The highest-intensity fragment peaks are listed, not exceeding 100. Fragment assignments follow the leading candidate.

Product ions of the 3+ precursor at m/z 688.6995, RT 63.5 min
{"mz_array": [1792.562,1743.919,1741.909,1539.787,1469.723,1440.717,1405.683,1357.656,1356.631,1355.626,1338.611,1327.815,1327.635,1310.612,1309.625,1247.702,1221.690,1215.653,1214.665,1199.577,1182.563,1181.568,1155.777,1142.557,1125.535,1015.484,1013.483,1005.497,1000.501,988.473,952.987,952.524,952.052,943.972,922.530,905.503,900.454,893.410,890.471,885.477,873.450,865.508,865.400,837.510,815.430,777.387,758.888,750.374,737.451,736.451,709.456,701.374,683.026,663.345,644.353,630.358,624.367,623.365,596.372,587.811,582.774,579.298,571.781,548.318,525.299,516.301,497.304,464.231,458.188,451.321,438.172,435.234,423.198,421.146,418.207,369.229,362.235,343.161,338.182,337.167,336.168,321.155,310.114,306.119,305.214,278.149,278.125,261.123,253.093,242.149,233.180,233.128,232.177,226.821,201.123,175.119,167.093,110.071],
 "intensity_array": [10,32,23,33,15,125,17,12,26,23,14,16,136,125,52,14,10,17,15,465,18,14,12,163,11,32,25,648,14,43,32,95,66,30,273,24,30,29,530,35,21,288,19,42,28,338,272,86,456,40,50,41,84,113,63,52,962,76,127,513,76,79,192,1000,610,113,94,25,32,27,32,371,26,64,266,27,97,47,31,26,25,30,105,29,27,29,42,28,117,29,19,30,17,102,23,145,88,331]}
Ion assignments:
| m/z | ion |
|---|---|
| 110.07 | imm H |
| 175.12 | y1 |
| 233.13 | int. PY-CO |
| 242.15 | int. LQ |
| 253.09 | int. HD |
| 261.12 | int. PY |
| 305.21 | cleaved tag |
| 310.11 | int. GHD |
| 321.16 | y2-NH3 |
| 338.18 | y2 |
| 343.16 | int. DIN |
| 362.24 | b1 |
| 418.21 | y3-NH3 |
| 423.20 | int. GHDI |
| 435.23 | y3 |
| 438.17 | int. QGHD |
| 458.19 | int. DIND |
| 497.30 | a2 |
| 525.30 | b2 |
| 548.32 | y4 |
| 571.78 | y9++ |
| 579.30 | b8-NH3++ |
| 587.81 | b8++ |
| 596.37 | a3 |
| 624.37 | b3 |
| 644.35 | b9++ |
| 663.35 | y5 |
| 683.03 | precursor-NH3+++ |
| 701.37 | b10++ |
| 709.46 | a4 |
| 737.45 | b4 |
| 750.37 | b11-NH3++ |
| 758.89 | b11++ |
| 777.39 | y6 |
| 815.43 | b12++ |
| 837.51 | a5 |
| 865.51 | b5 |
| 873.45 | y7-NH3 |
| 890.47 | y7 |
| 905.50 | b6-NH3 |
| 922.53 | b6 |
| 988.47 | y8-NH3 |
| 1005.50 | y8 |
| 1125.54 | y9-NH3 |
| 1142.56 | y9 |
| 1181.57 | y10-H2O |
| 1182.56 | y10-H2O iso1 |
| 1199.58 | y10 |
| 1309.63 | y11-H2O |
| 1310.61 | y11-NH3 |
| 1327.64 | y11 |
| 1440.72 | y12 |
| 1539.79 | y13 |
Leading candidate: (+304.21)-GYVLQGHDINDLPYR
Confidence in the match: 99%
Lower-ranked matches: -
Modifications: a TMTpro tag on the N-terminus; Molecular formula: C87[13C]7H143N23[15N]2O27; Monoisotopic mass: 2063.0761 Da; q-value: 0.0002; Stretches of unproven order: none

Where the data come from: enzyme=trypsin. Instrument of acquisition: Orbitrap Fusion Lumos.